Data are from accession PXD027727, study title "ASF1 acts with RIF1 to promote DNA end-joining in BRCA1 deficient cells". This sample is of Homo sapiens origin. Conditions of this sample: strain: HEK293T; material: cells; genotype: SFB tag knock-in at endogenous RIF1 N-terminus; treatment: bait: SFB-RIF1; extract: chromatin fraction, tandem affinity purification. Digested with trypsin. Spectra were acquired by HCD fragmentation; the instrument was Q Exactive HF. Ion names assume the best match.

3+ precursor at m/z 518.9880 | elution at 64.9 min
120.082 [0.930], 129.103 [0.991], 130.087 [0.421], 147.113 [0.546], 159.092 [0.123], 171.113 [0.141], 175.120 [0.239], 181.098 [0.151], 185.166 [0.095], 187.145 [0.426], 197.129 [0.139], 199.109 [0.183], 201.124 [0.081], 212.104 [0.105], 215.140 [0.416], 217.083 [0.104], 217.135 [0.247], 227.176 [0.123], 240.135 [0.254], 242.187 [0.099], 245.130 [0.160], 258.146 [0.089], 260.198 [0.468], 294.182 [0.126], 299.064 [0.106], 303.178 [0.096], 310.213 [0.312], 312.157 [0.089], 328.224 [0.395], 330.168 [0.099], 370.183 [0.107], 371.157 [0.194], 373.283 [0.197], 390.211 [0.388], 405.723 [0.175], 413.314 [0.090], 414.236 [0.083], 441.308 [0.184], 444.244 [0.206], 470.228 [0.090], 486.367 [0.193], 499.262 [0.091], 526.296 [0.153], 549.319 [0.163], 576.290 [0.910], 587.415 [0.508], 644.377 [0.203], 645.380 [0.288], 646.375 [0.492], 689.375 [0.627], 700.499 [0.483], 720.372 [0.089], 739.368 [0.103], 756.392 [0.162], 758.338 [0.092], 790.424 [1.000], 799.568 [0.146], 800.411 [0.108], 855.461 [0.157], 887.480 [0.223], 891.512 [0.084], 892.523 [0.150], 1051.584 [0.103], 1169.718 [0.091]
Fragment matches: {"y1 +K": 147.113, "y2 +L": 260.198, "y3 +L": 373.283, "y3++": 187.145, "y4 +L": 486.367, "y5 +T": 587.415, "y6 +L": 700.499, "y7 +V": 799.568, "y11": 1169.718, "b2 +KE": 258.146, "b7": 756.392, "b8 +V": 855.461, "y1-H2O": 129.103, "y1-NH3": 130.087, "y2-H2O": 242.187, "b2-H2O": 240.135, "b7-NH3": 739.368, "b7-NH3++": 370.183, "b10-H2O": 1051.584, "b10-H2O++": 526.296, "internal LTL-H2O": 310.213, "internal LTL": 328.224, "internal PGSE": 371.157, "internal LTLL": 441.308, "internal PGSEV": 470.228}
Putative peptide: KEKPGSEVLTLLLK [confident]
PTMs: none; Chemical formula: C71H127N17O21; Calculated mass: 1553.9392 Da; Share of listed intensity explained: 43%; Bonds covered: 9 of 13; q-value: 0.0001; Protein match: Telomere-associated protein RIF1 (RIF1, Q5UIP0); Protein positions: 519-532; Taxon: Homo sapiens; Neutral mass: 1553.942 Da